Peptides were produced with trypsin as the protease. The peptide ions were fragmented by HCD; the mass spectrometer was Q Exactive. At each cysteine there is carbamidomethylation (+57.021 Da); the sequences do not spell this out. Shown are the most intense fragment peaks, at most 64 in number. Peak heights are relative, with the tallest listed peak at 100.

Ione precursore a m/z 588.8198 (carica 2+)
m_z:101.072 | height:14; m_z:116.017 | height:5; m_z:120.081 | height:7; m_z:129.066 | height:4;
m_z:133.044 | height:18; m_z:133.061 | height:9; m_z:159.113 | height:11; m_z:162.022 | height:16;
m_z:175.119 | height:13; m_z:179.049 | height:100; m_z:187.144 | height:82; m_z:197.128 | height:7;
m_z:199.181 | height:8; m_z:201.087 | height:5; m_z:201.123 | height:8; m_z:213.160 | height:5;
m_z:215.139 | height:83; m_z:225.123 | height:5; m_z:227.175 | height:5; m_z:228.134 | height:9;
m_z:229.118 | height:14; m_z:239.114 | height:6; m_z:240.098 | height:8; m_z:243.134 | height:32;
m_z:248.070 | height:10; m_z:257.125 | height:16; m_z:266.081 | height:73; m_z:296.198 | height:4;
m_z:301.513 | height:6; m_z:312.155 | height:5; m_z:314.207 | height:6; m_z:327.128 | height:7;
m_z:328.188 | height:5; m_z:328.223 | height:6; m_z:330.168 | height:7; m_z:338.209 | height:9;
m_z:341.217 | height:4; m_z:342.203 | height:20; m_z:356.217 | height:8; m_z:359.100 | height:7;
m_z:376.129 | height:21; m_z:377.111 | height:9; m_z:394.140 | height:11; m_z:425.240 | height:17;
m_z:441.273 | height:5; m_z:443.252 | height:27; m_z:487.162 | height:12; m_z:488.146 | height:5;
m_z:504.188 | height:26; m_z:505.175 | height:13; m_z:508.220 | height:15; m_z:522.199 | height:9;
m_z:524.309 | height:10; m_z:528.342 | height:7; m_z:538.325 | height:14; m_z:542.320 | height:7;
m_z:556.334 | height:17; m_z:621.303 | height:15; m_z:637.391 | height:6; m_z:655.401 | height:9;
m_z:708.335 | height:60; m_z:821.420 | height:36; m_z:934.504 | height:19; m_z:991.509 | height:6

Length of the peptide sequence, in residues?
Residues: 10.

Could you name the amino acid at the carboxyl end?
That is arginine (R).

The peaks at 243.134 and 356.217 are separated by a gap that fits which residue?
Between the peaks lies a gap of 113.083, matching leucine or isoleucine (L/I), for which the residue mass is 113.084.

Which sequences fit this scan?
* ELLLSISMDR, 0.99

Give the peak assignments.
175.119  y1+ +R
508.220  y4+ +SMD
621.303  y5+ +I
708.335  y6+ +S
821.420  y7+ +L
934.504  y8+ +L
243.134  b2+ +EL
356.217  b3+ +L
556.334  b5+ +LS
225.123  b2-H2O+
338.209  b3-H2O+
538.325  b5-H2O+
215.139  a2+
328.223  a3+
528.342  a5+
296.198  LLS-H2O internal
314.207  LLS internal

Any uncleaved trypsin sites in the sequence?
No, none.

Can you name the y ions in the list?
y1, y4, y5, y6, y7 and y8.

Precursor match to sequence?
Error in ppm: +2.6 (calculated m/z 588.8183).

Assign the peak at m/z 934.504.
m/z 934.504 corresponds to y8+, i.e. the last 8 residues (LLSISMDR), charge 1+.